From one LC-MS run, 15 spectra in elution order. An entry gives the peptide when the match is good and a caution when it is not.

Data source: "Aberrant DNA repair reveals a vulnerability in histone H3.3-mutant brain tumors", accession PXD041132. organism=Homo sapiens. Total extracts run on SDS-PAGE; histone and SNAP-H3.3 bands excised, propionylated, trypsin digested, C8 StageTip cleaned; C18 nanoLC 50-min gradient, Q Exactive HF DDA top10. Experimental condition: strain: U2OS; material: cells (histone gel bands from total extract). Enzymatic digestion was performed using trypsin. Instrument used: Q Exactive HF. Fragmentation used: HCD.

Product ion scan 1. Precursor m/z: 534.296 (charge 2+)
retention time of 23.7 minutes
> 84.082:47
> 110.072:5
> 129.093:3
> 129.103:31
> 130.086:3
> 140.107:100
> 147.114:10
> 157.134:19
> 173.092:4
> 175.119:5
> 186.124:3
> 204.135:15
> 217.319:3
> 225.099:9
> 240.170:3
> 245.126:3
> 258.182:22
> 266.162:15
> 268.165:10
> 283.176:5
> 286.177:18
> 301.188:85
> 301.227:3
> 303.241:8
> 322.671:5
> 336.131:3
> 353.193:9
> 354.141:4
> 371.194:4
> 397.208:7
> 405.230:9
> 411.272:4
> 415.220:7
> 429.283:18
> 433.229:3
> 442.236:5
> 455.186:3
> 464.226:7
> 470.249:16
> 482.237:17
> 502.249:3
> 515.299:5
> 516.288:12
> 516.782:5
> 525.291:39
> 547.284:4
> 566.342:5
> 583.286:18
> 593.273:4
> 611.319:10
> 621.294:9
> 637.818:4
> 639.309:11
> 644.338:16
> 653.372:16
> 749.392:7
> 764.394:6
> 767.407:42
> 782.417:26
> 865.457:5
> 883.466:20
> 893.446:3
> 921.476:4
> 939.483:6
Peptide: K(+56.03)TESHKPGK (prob. 85%); or (+56.03)-KTESHKPGK (prob. 5%)
The fragments leave the site open.
PTMs: propionylation on K1; Intensity explained: 69%; Bond coverage: 8 of 8; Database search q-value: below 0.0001; Organism: Homo sapiens
Assignments (top candidate): 301.188 -> y3, 84.082 -> immonium K-NH3, 767.407 -> b6, 525.291 -> p-H2O++, 129.103 -> y1-H2O, 782.417 -> y7, 258.182 -> a2, 883.466 -> y8, 157.134 -> a1, 286.177 -> b2, 429.283 -> y4, 482.237 -> ESHK internal, 653.372 -> y6, 266.162 -> HK internal, 204.135 -> y2, 639.309 -> b5, 611.319 -> a5, 147.114 -> y1, 268.165 -> b2-H2O, 353.193 -> SHK internal, 621.294 -> b5-H2O, 225.099 -> SH internal, 397.208 -> b3-H2O, 415.220 -> b3, 749.392 -> b6-H2O, 442.236 -> y8++, 283.176 -> y3-H2O, 566.342 -> y5, 110.072 -> immonium H, 865.457 -> y8-H2O, 354.141 -> ESH internal, 921.476 -> b8, 411.272 -> y4-H2O, 502.249 -> b4, 186.124 -> y2-H2O, 130.086 -> y1-NH3, 433.229 -> y8-H2O++, 336.131 -> ESH-H2O internal

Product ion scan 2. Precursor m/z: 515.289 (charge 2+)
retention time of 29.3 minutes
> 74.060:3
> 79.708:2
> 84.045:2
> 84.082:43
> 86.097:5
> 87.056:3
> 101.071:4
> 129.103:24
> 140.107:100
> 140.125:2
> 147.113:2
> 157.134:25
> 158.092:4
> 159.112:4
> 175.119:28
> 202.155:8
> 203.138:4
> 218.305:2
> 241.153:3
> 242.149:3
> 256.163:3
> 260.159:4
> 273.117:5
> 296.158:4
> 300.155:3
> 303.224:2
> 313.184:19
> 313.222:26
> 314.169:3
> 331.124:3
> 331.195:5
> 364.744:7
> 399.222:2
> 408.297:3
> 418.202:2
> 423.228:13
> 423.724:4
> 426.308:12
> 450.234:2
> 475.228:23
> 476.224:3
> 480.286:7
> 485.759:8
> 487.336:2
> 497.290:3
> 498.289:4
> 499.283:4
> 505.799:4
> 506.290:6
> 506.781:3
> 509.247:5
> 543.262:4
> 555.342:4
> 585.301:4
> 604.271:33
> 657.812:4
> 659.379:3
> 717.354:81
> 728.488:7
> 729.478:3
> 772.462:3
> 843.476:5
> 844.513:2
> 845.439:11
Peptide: unidentified

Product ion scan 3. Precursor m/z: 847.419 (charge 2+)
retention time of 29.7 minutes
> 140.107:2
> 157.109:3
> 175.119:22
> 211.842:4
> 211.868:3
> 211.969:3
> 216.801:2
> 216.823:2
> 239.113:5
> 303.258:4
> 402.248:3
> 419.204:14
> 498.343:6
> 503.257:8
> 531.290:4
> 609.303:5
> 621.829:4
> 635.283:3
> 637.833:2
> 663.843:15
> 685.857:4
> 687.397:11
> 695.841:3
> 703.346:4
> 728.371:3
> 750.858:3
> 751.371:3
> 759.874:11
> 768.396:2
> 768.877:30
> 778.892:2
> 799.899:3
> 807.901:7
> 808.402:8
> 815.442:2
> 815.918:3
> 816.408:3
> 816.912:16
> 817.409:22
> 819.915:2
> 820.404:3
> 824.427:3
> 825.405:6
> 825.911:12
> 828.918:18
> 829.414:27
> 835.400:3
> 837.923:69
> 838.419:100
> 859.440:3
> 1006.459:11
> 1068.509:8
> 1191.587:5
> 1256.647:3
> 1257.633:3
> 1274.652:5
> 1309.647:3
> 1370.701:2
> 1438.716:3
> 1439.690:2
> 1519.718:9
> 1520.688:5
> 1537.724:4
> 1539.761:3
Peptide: HTEGK(+56.03)PERAEAQER (prob. 90%)
PTMs: propionylation on K5; Intensity explained: 36%; Bond coverage: 9 of 13; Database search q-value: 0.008; Organism: Homo sapiens
Assignments: 838.419 -> p-H2O++, 175.119 -> y1, 663.843 -> y11++, 1519.718 -> b13, 1068.509 -> y9-NH3, 503.257 -> y4, 239.113 -> b2, 609.303 -> b5, 1191.587 -> b10, 703.346 -> y6, 859.440 -> y7, 1438.716 -> y12-NH3, 1309.647 -> y11-NH3, 695.841 -> b12++, 835.400 -> b7, 157.109 -> y1-H2O, 1539.761 -> y13-NH3, 728.371 -> y12++, 778.892 -> y13++

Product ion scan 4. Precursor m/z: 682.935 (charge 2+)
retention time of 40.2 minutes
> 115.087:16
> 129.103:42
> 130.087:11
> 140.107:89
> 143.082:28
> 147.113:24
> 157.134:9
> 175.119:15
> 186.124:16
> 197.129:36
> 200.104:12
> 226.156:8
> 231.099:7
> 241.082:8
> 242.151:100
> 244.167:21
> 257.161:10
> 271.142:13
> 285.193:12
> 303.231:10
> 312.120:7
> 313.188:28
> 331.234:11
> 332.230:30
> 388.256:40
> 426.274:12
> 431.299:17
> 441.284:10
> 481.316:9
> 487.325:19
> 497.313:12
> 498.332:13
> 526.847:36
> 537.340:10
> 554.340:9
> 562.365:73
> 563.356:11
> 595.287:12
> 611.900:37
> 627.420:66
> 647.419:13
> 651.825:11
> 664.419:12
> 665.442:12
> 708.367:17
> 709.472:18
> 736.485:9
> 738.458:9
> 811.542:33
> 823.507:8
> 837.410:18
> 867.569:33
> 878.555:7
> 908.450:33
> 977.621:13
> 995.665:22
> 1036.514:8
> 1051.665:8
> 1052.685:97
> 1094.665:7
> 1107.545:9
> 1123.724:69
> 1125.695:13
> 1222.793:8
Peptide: AAVAGK(+56.03)KPVVGK(+56.03)K (prob. 50%); or AAVAGK(+56.03)K(+56.03)PVVGKK (prob. 30%); or AAVAGKK(+56.03)PVVGK(+56.03)K (prob. 10%)
The fragments leave the site open.
Organism: Homo sapiens
Assignments (top candidate): 242.151 -> b3, 1052.685 -> y9, 562.365 -> y10++, 1123.724 -> y10, 129.103 -> y1-H2O, 388.256 -> y3, 611.900 -> y11++, 197.129 -> PV internal, 526.847 -> y9++, 811.542 -> y7, 313.188 -> b4, 143.082 -> b2, 147.113 -> y1, 995.665 -> y8, 487.325 -> y4, 115.087 -> a2, 498.332 -> y8++, 647.419 -> y12++, 977.621 -> b10, 664.419 -> b7-H2O, 285.193 -> a4, 130.087 -> y1-NH3, 331.234 -> y2, 441.284 -> AGK(+56.03)K internal, 537.340 -> PVVGK(+56.03) internal, 226.156 -> KP internal, 1222.793 -> y11, 878.555 -> b9

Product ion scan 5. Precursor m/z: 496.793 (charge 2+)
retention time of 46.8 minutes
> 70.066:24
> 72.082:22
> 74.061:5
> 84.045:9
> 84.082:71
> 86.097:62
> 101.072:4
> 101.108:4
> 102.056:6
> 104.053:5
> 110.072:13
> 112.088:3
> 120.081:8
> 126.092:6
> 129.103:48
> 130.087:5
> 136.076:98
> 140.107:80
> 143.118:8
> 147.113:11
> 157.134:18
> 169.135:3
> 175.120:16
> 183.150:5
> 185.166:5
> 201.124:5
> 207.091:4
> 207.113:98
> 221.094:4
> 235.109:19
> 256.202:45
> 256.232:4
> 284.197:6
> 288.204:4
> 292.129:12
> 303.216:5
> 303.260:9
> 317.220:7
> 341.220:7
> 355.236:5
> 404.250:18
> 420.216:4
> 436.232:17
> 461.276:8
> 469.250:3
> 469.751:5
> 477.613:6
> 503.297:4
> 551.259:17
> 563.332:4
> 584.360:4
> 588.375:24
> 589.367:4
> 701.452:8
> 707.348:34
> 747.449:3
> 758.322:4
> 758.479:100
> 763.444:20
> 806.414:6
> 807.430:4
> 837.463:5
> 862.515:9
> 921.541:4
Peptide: AYGLK(+56.03)SGLK (prob. 90%)
PTMs: propionylation on K5; Intensity explained: 56%; Bond coverage: 7 of 8; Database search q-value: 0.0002; Organism: Homo sapiens
Assignments: 758.479 -> y7, 207.113 -> a2, 136.076 -> immonium Y, 84.082 -> immonium K-NH3, 86.097 -> immonium L/I, 129.103 -> y1-H2O, 588.375 -> y5, 235.109 -> b2, 404.250 -> y4, 292.129 -> b3, 147.113 -> y1, 701.452 -> y6, 461.276 -> y8++, 317.220 -> y3, 130.087 -> y1-NH3, 355.236 -> GLK(+56.03) internal, 101.108 -> immonium K, 221.094 -> YG internal, 921.541 -> y8

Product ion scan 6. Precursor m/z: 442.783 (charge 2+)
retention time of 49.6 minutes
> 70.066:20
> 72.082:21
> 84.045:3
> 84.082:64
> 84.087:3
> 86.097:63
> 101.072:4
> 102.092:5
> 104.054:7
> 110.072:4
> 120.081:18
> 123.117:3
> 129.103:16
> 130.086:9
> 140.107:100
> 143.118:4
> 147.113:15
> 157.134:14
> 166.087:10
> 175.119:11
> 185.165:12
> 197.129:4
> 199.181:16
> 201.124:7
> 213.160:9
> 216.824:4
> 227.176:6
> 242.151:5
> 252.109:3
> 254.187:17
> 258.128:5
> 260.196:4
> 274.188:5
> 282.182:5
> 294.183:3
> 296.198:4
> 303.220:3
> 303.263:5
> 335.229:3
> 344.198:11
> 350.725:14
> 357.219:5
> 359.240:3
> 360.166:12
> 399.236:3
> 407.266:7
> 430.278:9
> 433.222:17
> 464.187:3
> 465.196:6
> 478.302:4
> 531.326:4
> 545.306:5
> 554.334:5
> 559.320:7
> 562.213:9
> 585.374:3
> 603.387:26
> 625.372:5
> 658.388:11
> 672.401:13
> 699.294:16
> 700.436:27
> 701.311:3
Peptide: K(+56.03)PPVFLK (prob. 90%)
PTMs: propionylation on K1; Intensity explained: 50%; Bond coverage: 5 of 6; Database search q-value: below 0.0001
Assignments: 84.082 -> immonium K-NH3, 86.097 -> immonium L/I, 700.436 -> y6, 603.387 -> y5, 72.082 -> immonium V, 70.066 -> immonium P, 120.081 -> immonium F, 254.187 -> a2, 129.103 -> y1-H2O, 147.113 -> y1, 157.134 -> a1, 350.725 -> y6++, 344.198 -> PVF internal, 130.086 -> y1-NH3, 407.266 -> y3, 625.372 -> b5, 282.182 -> b2, 554.334 -> PPVFL internal, 478.302 -> b4, 260.196 -> y2, 294.183 -> PPV internal

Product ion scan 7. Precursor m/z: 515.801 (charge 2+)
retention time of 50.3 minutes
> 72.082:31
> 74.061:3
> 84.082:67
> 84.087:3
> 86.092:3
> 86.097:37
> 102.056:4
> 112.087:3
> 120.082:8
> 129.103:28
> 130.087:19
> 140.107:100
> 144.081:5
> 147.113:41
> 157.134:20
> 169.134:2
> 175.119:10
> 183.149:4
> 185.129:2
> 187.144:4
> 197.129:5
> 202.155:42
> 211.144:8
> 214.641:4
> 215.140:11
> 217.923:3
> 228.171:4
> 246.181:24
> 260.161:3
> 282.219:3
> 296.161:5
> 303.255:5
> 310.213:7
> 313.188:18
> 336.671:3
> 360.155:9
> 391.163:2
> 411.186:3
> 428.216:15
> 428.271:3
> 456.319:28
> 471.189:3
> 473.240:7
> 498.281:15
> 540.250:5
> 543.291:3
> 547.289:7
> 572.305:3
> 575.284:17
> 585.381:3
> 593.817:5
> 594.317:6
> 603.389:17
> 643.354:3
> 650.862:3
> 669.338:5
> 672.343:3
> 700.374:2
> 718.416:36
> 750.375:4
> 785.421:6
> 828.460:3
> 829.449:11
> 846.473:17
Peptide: K(+56.03)QDFPLVK (prob. 60%); or (+56.03)-KQDFPLVK (prob. 30%)
The fragments leave the site open.
Organism: Homo sapiens
Assignments (top candidate): 84.082 -> immonium K-NH3, 147.113 -> y1, 86.097 -> immonium L/I, 718.416 -> y6, 72.082 -> immonium V, 129.103 -> y1-H2O, 456.319 -> y4, 246.181 -> y2, 157.134 -> a1, 130.087 -> y1-NH3, 313.188 -> b2, 846.473 -> y7, 575.284 -> b4, 603.389 -> y5, 428.216 -> b3, 829.449 -> y7-NH3, 360.155 -> DFP internal, 211.144 -> PL internal, 120.082 -> immonium F, 547.289 -> a4, 310.213 -> PLV internal, 473.240 -> DFPL internal, 785.421 -> b6, 296.161 -> b2-NH3, 228.171 -> y2-H2O, 183.149 -> PL-CO internal, 672.343 -> b5, 411.186 -> b3-NH3, 828.460 -> y7-H2O, 336.671 -> b5++, 391.163 -> QDF internal

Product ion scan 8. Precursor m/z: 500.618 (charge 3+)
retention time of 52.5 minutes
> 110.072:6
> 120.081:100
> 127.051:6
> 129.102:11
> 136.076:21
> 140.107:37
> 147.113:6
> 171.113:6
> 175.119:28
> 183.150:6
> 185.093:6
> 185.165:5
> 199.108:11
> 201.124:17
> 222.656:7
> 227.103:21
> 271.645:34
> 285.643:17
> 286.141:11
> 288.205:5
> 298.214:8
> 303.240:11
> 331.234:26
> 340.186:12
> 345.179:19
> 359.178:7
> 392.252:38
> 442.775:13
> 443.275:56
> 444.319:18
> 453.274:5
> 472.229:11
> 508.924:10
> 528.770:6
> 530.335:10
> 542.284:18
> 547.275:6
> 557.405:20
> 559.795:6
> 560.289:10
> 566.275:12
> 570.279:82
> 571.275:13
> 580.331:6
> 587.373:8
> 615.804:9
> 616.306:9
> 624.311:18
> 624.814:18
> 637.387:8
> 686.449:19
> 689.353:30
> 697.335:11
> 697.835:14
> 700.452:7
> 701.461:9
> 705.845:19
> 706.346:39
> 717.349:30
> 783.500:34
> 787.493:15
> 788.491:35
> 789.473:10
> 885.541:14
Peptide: FREHFPEILK(+56.03)K (prob. 85%); or none of these (prob. 15%)
PTMs: propionylation on K10; Intensity explained: 44%; Bond coverage: 7 of 10; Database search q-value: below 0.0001; Organism: Homo sapiens
Assignments: 120.081 -> immonium F, 570.279 -> b4, 392.252 -> y6++, 783.500 -> y6, 717.349 -> b5, 689.353 -> a5, 331.234 -> y2, 557.405 -> y4, 686.449 -> y5, 542.284 -> a4, 444.319 -> y3, 285.643 -> b4++, 340.186 -> PEI internal, 129.102 -> y1-H2O, 472.229 -> b7++, 359.178 -> b5++, 110.072 -> immonium H, 147.113 -> y1, 528.770 -> b8++, 453.274 -> PEIL internal

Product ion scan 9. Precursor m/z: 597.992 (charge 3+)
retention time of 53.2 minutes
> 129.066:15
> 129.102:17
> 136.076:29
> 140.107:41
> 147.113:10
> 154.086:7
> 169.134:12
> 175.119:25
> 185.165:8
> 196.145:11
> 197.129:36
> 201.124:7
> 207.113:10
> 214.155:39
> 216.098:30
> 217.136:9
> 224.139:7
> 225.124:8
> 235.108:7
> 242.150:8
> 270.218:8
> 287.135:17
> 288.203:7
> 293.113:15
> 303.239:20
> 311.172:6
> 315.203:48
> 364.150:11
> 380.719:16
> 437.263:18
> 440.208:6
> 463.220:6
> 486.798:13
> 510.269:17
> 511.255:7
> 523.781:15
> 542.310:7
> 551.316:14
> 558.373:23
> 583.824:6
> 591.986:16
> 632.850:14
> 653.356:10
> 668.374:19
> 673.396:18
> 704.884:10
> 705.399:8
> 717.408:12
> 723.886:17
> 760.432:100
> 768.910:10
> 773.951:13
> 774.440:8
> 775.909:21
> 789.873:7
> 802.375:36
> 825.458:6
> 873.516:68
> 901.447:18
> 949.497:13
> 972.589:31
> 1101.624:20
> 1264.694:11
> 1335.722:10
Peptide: QISQAYEVLSDAK(+56.03)KR (prob. 60%); or QISQAYEVLSDAKK(+56.03)R (prob. 30%)
The fragments leave the site open.
Organism: Homo sapiens
Assignments (top candidate): 760.432 -> y6, 873.516 -> y7, 214.155 -> a2, 802.375 -> b7-H2O, 972.589 -> y8, 216.098 -> SQ internal, 136.076 -> immonium Y, 175.119 -> y1, 558.373 -> y4, 775.909 -> y13++, 1101.624 -> y9, 668.374 -> y11++, 901.447 -> b8-H2O, 673.396 -> y5, 437.263 -> y7++, 287.135 -> SQA internal, 723.886 -> y12-NH3++, 510.269 -> b5-H2O, 380.719 -> y6++, 591.986 -> p-H2O+++, 293.113 -> YE internal, 551.316 -> y9++, 632.850 -> y10++, 486.798 -> y8++, 1264.694 -> y10, 364.150 -> AYE internal, 207.113 -> AY-CO internal, 1335.722 -> y11, 242.150 -> b2, 225.124 -> b2-NH3, 224.139 -> b2-H2O, 511.255 -> b5-NH3, 201.124 -> IS internal, 235.108 -> AY internal, 542.310 -> y9-H2O++, 463.220 -> AYEV internal, 440.208 -> b4-NH3, 311.172 -> b3-H2O

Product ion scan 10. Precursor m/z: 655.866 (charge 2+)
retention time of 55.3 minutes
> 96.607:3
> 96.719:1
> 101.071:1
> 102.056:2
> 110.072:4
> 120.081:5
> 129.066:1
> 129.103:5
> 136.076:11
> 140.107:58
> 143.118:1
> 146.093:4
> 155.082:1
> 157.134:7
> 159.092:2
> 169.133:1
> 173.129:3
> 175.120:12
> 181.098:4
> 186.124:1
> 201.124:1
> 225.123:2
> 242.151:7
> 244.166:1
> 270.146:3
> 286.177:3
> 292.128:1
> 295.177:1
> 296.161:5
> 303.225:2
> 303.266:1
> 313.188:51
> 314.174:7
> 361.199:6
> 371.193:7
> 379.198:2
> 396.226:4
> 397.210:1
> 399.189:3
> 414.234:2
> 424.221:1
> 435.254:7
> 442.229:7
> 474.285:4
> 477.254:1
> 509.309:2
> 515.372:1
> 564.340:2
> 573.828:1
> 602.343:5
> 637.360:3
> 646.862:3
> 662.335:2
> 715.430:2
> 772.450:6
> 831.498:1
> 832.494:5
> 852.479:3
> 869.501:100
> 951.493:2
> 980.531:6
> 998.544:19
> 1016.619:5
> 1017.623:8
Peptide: AGK(+56.03)EPGLQIWR (prob. 90%)
PTMs: propionylation on K3; Intensity explained: 64%; Bond coverage: 9 of 10; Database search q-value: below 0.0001
Assignments: 869.501 -> y7, 313.188 -> b3, 998.544 -> y8, 175.120 -> y1, 242.151 -> GK(+56.03) internal, 314.174 -> K(+56.03)E internal, 442.229 -> b4, 371.193 -> GK(+56.03)E internal, 435.254 -> y7++, 361.199 -> y2, 772.450 -> y6, 980.531 -> y8-H2O, 296.161 -> b3-NH3, 602.343 -> y4, 474.285 -> y3, 396.226 -> PGLQ internal, 852.479 -> y7-NH3, 286.177 -> K(+56.03)E-CO internal, 270.146 -> b5++, 646.862 -> p-H2O++, 509.309 -> PGLQI internal, 414.234 -> a4, 102.056 -> immonium E, 159.092 -> immonium W, 715.430 -> y5, 129.066 -> b2, 295.177 -> b3-H2O, 155.082 -> PG internal, 101.071 -> a2, 424.221 -> b4-H2O, 397.210 -> EPGL internal

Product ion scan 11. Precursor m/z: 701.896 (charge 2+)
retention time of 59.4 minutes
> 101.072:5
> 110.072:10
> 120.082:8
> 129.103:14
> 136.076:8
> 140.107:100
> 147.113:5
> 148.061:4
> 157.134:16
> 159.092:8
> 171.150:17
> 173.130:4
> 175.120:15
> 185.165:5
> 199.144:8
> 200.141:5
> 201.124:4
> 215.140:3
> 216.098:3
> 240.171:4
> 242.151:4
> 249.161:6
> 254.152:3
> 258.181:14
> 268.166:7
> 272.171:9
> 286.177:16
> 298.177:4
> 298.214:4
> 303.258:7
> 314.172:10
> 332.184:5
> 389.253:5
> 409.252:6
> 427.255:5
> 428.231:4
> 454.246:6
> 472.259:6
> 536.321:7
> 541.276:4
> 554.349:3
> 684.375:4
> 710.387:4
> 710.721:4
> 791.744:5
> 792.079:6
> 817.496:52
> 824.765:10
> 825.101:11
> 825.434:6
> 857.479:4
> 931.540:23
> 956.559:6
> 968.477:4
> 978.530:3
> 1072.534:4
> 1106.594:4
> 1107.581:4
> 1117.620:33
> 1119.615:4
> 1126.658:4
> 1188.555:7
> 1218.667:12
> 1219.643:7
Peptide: K(+56.03)TWNPK(+56.03)FTLR (prob. 90%)
PTMs: propionylation on K1 and propionylation on K6; Intensity explained: 39%; Bond coverage: 7 of 9; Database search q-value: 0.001
Assignments: 817.496 -> y6, 1117.620 -> y8, 931.540 -> y7, 286.177 -> b2, 157.134 -> a1, 175.120 -> y1, 258.181 -> a2, 1218.667 -> y9, 120.082 -> immonium F, 159.092 -> immonium W, 536.321 -> y4, 268.166 -> b2-H2O, 454.246 -> b3-H2O, 472.259 -> b3, 409.252 -> y6++, 389.253 -> y3

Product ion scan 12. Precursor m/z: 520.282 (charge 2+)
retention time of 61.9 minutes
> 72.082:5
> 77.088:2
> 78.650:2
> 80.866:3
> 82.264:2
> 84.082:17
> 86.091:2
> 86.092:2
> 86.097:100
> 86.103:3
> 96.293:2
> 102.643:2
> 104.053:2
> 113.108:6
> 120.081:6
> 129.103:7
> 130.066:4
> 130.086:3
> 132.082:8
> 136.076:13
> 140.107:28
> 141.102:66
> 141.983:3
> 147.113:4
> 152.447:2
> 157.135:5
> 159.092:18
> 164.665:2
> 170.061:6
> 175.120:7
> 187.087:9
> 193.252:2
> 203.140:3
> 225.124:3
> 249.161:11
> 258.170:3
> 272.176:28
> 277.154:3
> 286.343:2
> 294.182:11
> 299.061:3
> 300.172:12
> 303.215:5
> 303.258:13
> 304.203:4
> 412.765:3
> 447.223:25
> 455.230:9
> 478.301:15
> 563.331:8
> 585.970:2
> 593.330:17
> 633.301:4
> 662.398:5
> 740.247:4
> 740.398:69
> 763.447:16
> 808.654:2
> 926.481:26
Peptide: IWFDK(+56.03)FK (prob. 90%)
PTMs: propionylation on K5; Intensity explained: 57%; Bond coverage: 6 of 6; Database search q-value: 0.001; Organism: Homo sapiens
Assignments: 86.097 -> immonium L/I, 740.398 -> y5, 272.176 -> a2, 926.481 -> y6, 447.223 -> FDK(+56.03) internal, 159.092 -> immonium W, 593.330 -> y4, 84.082 -> immonium K-NH3, 478.301 -> y3, 300.172 -> b2, 294.182 -> y2, 455.230 -> y6-NH3++, 129.103 -> y1-H2O, 120.081 -> immonium F, 147.113 -> y1, 633.301 -> WFDK(+56.03) internal, 277.154 -> y2-NH3, 130.086 -> y1-NH3

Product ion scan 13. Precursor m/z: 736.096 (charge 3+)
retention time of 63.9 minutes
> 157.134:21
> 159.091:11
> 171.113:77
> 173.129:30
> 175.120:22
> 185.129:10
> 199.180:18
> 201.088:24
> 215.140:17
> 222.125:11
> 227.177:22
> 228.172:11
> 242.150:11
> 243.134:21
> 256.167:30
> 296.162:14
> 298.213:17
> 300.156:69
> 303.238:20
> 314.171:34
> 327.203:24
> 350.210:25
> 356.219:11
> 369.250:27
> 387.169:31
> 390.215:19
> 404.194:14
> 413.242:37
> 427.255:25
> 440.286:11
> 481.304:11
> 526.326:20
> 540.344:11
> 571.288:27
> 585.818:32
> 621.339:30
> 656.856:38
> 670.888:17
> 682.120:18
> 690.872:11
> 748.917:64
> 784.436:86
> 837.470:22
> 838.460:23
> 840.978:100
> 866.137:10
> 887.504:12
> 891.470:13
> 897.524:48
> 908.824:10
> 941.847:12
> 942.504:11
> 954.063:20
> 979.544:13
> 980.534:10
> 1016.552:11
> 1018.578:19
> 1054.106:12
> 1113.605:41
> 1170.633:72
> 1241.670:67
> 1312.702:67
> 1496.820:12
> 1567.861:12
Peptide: VAELLLAK(+56.03)AAGPELRVEGWK (prob. 90%)
PTMs: propionylation on K8; Intensity explained: 77%; Bond coverage: 14 of 19; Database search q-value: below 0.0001; Organism: Homo sapiens
Assignments: 840.978 -> y15++, 784.436 -> y14++, 171.113 -> b2, 1170.633 -> y10, 300.156 -> b3, 1312.702 -> y12, 1241.670 -> y11, 748.917 -> y13++, 897.524 -> y16++, 1113.605 -> y9, 656.856 -> y12++, 413.242 -> b4, 314.171 -> AEL internal, 585.818 -> y10++, 621.339 -> y11++, 256.167 -> AK(+56.03) internal, 369.250 -> LAK(+56.03) internal, 427.255 -> AELL internal, 327.203 -> AK(+56.03)A internal, 201.088 -> AE internal, 227.177 -> LL internal, 157.134 -> LA-CO internal, 243.134 -> EL internal, 526.326 -> b5, 954.063 -> y17++, 1018.578 -> y18++, 390.215 -> y3, 199.180 -> LL-CO internal, 215.140 -> EL-CO internal, 298.213 -> LLA internal, 296.162 -> AEL-H2O internal, 887.504 -> y7, 1496.820 -> y13, 1567.861 -> y14, 1054.106 -> y19++, 159.091 -> immonium W, 228.172 -> AK(+56.03)-CO internal, 440.286 -> LAK(+56.03)A internal, 356.219 -> ELL internal, 1016.552 -> y8, 185.129 -> LA internal

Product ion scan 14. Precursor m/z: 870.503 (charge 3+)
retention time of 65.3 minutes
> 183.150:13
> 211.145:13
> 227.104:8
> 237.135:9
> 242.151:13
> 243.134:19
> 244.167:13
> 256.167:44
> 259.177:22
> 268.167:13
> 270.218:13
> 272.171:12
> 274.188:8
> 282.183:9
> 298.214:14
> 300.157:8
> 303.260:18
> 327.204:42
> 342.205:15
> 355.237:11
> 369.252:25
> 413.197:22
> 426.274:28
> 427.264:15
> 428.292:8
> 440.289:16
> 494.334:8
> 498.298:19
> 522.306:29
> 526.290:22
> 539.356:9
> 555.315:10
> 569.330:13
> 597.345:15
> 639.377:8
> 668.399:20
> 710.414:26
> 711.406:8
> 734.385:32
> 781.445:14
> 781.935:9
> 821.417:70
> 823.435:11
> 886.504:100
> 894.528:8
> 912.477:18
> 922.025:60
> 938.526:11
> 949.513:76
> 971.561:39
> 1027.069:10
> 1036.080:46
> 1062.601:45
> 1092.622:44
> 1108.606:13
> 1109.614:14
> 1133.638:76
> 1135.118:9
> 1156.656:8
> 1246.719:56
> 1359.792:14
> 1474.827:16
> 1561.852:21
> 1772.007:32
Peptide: VAAK(+56.03)LEVAPISDIIAIKSPDTFVR (prob. 90%)
PTMs: propionylation on K4; Intensity explained: 77%; Bond coverage: 17 of 23; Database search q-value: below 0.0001; Organism: Homo sapiens
Assignments: 886.504 -> y16++, 1133.638 -> y10, 949.513 -> y8, 821.417 -> y7, 922.025 -> y17++, 1246.719 -> y11, 1036.080 -> y19++, 1062.601 -> y9, 256.167 -> AK(+56.03) internal, 1092.622 -> y20++, 327.204 -> AAK(+56.03) internal, 971.561 -> y18++, 734.385 -> y6, 1772.007 -> y16, 522.306 -> y4, 426.274 -> b4, 369.252 -> AK(+56.03)L internal, 526.290 -> PISDI internal, 1561.852 -> y14, 668.399 -> b6, 243.134 -> LE internal, 498.298 -> AK(+56.03)LE internal, 440.289 -> AAK(+56.03)L internal, 1474.827 -> y13, 342.205 -> LEV internal, 1359.792 -> y12, 298.214 -> K(+56.03)L internal, 268.167 -> VAP internal, 270.218 -> K(+56.03)L-CO internal, 183.150 -> PI-CO internal, 211.145 -> PI internal, 242.151 -> b3, 1027.069 -> y19-H2O++, 282.183 -> API internal, 539.356 -> b5, 639.377 -> PISDII internal, 274.188 -> y2, 300.157 -> EVA internal

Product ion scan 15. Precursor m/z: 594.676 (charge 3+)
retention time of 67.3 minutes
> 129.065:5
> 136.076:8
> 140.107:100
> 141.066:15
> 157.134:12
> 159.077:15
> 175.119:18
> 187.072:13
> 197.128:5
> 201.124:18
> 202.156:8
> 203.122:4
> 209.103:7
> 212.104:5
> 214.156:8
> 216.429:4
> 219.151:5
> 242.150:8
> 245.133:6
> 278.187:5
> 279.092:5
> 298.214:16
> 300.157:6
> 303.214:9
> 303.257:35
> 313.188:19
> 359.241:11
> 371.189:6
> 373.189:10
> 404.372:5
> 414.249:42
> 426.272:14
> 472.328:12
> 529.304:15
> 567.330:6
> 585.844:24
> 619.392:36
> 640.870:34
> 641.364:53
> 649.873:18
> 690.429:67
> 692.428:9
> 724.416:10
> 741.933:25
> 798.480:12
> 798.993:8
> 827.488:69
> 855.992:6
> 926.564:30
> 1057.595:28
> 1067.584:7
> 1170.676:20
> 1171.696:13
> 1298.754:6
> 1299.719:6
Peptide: ADLK(+56.03)QLMVHAFIK(+56.03)R (prob. 90%)
PTMs: propionylation on K4 and propionylation on K13; Intensity explained: 64%; Bond coverage: 13 of 13; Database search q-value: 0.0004; Organism: Homo sapiens
Assignments: 827.488 -> y6, 690.429 -> y5, 641.364 -> y10-NH3++, 414.249 -> y6++, 619.392 -> y4, 926.564 -> y7, 1057.595 -> y8, 741.933 -> y11++, 585.844 -> y9++, 1170.676 -> y9, 313.188 -> K(+56.03)Q internal, 649.873 -> y10++, 175.119 -> y1, 298.214 -> LK(+56.03) internal, 529.304 -> y8++, 159.077 -> a2, 426.272 -> LK(+56.03)Q internal, 187.072 -> b2, 472.328 -> y3, 798.480 -> y12++, 359.241 -> y2, 373.189 -> QLM internal, 242.150 -> QL internal, 214.156 -> QL-CO internal, 209.103 -> HA internal, 1298.754 -> y10, 245.133 -> LM internal, 300.157 -> b3, 855.992 -> y13++